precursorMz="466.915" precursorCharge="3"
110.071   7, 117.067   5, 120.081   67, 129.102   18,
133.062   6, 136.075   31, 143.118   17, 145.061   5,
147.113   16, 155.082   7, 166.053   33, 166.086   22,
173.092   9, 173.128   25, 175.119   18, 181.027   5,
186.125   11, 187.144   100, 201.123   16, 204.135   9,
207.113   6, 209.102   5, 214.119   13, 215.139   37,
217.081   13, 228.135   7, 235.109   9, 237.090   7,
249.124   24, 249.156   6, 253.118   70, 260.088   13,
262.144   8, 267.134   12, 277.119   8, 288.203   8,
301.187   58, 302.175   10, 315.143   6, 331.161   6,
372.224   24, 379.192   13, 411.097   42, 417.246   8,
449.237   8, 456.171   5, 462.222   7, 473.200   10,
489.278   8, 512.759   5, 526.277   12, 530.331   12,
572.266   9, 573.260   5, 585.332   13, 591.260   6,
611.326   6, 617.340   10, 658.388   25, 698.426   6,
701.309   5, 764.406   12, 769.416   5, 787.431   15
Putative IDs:
#1 SGDVNVEINVAPGK (confidence 0.90)
PTMs: none | Chemical formula: C59H99N17O22 | Share of listed intensity explained: 20% | Source protein: Keratin, type I cytoskeletal 9 (KRT9, P35527) | Measured neutral mass: 1397.723 Da | Peptide ends: one end was not made by the enzyme
Interpreted peaks: a2 = 117.067, y1-H2O = 129.102, b2 = 145.061, y1 = 147.113, y2-H2O = 186.125, y2 = 204.135, b3 = 260.088, y3 = 301.187, y4 = 372.224, b5-NH3 = 456.171, b5 = 473.200, b6 = 572.266, y6 = 585.332, y7 = 698.426, b7 = 701.309

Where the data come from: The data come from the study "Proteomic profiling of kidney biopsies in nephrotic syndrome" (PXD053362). The sample was obtained from Homo sapiens. The sample: material: laser-microdissected kidney biopsy tissue (FFPE); clinical group: idiopathic nephrotic syndrome. The digestion used trypsin. Spectra were recorded on Orbitrap Exploris 480 using HCD fragmentation.